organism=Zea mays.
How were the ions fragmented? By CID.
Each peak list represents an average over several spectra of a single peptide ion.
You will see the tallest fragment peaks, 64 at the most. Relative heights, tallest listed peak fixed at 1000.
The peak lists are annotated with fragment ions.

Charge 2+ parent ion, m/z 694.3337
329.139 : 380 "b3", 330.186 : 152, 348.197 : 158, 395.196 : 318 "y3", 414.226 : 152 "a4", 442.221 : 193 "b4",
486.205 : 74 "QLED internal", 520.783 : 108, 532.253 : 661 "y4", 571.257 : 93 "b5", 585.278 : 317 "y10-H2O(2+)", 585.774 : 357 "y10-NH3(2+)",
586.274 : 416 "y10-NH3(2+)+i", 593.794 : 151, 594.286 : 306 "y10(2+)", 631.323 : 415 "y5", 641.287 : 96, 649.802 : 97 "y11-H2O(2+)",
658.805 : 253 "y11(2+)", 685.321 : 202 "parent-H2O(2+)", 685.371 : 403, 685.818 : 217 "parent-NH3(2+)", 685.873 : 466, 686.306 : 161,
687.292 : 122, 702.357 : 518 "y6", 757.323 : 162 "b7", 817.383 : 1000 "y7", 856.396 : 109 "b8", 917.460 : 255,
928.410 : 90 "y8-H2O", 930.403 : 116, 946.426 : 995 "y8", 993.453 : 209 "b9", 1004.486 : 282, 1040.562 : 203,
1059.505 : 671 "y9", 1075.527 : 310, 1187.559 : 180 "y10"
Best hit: AEQLEDAVHYGR
Match confidence: almost certain, 99%
Not ruled out: none
Cleavages seen: 9 of 11; Residues whose order the peaks leave open: Y10-R12